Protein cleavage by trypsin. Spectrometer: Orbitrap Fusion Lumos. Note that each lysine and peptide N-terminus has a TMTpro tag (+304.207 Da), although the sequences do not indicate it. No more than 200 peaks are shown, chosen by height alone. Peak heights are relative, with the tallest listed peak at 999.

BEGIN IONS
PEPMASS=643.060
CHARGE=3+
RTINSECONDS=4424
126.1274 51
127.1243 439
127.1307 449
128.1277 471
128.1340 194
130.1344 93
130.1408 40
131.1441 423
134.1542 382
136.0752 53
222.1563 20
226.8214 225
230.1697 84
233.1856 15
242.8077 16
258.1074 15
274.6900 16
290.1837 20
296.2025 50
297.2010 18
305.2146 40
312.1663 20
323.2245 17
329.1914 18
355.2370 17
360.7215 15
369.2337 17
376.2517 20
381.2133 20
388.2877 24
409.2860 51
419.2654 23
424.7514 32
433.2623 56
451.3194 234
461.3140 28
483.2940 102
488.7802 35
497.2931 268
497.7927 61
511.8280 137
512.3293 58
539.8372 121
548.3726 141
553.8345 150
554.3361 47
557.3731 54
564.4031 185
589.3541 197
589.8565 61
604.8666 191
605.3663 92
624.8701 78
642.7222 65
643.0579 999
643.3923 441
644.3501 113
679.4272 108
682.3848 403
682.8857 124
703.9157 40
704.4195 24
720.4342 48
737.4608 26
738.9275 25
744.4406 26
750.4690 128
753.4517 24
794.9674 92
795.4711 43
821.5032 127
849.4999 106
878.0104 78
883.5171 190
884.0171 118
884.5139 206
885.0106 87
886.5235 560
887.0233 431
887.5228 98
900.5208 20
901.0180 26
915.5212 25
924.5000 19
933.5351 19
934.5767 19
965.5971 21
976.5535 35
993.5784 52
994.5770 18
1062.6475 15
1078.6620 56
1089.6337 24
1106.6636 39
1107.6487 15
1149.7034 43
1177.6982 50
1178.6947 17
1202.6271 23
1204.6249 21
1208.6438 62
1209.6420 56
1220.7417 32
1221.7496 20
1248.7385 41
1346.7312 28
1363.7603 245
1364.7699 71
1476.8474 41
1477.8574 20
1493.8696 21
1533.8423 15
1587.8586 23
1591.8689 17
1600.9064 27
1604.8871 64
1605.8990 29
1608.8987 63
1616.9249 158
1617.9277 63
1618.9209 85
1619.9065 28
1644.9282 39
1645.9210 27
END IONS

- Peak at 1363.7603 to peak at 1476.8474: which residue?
  For a gap of 113.0871, the match is leucine or isoleucine (L/I), with residue mass 113.0841.

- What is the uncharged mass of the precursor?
  It comes to 1926.158 Da, via (m/z − 1.00728) × 3.

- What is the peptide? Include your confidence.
  RLYQQLAADLK - 99%

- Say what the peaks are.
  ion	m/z
parent³⁺	643.0579
reporter ion	128.1277
reporter ion	127.1307
parent³⁺+i	643.3923
reporter ion	127.1243
reporter ion	131.1441
b9²⁺	682.3848
reporter ion	134.1542
b5²⁺	497.2931
b9	1363.7603
y1	451.3194
b7²⁺	589.3541
reporter ion	128.1340
y2	564.4031
b6²⁺	553.8345
y4	750.4690
y5	821.5032
b9²⁺+i	682.8857
y3	679.4272
reporter ion	130.1344
b8²⁺	624.8701
b9+i	1364.7699
b7²⁺+i	589.8565
b5²⁺+i	497.7927
a6	1078.6620
b4²⁺	433.2623
b2-NH3	557.3731
imm Y	136.0752
b5	993.5784
reporter ion	126.1274
b7	1177.6982
b3-NH3	720.4342
b6²⁺+i	554.3361
a7	1149.7034
b10	1476.8474
b8	1248.7385
reporter ion	130.1408
whole tag	305.2146
b6	1106.6636
b5-NH3²⁺	488.7802
b5-NH3	976.5535
b4-NH3²⁺	424.7514
a8	1220.7417
b1	461.3140
b9-NH3	1346.7312
b3	737.4608
b10²⁺	738.9275
b6-NH3	1089.6337
a8+i	1221.7496
b10+i	1477.8574
b5+i	994.5770
b7+i	1178.6947
b3²⁺	369.2337
y7	1062.6475
b3-NH3²⁺	360.7215
int. AAD	258.1074

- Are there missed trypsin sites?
  1 missed: after R1.

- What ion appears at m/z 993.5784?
  m/z 993.5784, ion b5, the first 5 residues (RLYQQ), charge 1+.

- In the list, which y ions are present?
  y1, y2, y3, y4, y5 and y7.